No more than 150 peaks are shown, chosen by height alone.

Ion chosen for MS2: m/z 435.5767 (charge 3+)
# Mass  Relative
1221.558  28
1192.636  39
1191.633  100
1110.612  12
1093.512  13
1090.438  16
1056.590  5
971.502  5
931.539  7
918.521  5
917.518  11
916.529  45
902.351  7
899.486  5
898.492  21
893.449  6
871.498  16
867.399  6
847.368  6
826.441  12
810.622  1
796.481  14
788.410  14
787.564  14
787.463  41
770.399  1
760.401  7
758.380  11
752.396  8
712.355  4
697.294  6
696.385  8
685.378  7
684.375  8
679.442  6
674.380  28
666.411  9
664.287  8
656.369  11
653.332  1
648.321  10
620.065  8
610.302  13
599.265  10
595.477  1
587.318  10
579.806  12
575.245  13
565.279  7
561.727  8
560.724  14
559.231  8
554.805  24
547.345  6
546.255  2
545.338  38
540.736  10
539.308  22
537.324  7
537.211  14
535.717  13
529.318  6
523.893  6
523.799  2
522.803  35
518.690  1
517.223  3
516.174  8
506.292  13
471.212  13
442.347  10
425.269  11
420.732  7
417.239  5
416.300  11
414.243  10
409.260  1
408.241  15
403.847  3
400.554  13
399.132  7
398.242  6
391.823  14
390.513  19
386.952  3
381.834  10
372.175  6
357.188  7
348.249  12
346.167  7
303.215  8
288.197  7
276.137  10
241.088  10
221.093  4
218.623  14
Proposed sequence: LM(ox)KELEEIRK
Conf.: 0.99
Modified residues: oxidation on M2
Precursor error: -6.7 ppm
Intensity explained: 33%
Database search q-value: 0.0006
Fragment annotation: y2 303.215; y3 416.300; y4 545.338; y5 674.380; y6 787.463; y8++ 522.803; y9 1191.633; b9++ 579.806; y5-H2O 656.369; y7-H2O 898.492; y9-H2O++ 587.318; b6-CH4SO 696.385; precursor-CH4SO+++ 414.243; int. ELE 372.175; y9 M+1 1192.636

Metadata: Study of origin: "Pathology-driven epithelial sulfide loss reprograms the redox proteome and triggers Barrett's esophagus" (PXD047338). The sample material stems from Homo sapiens. Conditions of this sample: material: esophageal biopsy. Proteins were subjected to digestion with trypsin. Measurements were performed with timsTOF Pro 2 as the instrument.